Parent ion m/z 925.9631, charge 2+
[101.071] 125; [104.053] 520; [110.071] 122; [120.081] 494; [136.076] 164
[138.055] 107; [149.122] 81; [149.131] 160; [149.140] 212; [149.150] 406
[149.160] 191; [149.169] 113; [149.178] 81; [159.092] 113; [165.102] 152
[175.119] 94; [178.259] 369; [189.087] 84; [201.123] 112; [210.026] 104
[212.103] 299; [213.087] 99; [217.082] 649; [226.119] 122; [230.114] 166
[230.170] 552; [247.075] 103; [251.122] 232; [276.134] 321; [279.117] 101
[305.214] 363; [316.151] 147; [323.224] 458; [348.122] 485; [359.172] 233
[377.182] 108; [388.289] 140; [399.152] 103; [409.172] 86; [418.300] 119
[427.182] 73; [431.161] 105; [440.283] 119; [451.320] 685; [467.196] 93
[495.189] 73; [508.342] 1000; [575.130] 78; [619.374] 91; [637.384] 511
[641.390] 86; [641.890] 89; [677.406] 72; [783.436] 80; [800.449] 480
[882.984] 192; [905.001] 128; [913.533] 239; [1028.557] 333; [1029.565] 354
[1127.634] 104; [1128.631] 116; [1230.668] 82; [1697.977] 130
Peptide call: TDMFQTVDLYEGK[+304.2071] [high]
Modifications: a TMTpro tag on K13
Precursor mass error: +1.3 ppm
Explained intensity: 63%
Bond coverage: 10 of 12
Measured neutral mass: 1849.912 Da
Peaks accounted for: y2 at 508.342, y1 at 451.320, b2 at 217.082, imm. M at 104.053, y3 at 637.384, imm. F at 120.081, b3 at 348.122, y4 at 800.449, whole tag at 305.214, y6 M+1 at 1029.565, y6 at 1028.557, internal FQ at 276.134, internal QT-H2O at 212.103, y5 at 913.533, internal FQT-H2O at 359.172, internal MF-CO at 251.122, internal QT at 230.114, imm. Y at 136.076, internal TVD at 316.151, imm. Q at 101.071, y7 M+1 at 1128.631, internal TV at 201.123, internal FQT at 377.182, y7 at 1127.634, internal DM at 247.075, internal MF at 279.117, a4 at 467.196, y3-H2O at 619.374, a2 at 189.087, b4 at 495.189

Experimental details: The sample is from Mus musculus. Sample conditions: material: heart. Enzyme used for proteolysis: trypsin. Instrument: Orbitrap Fusion Lumos; fragmentation: HCD.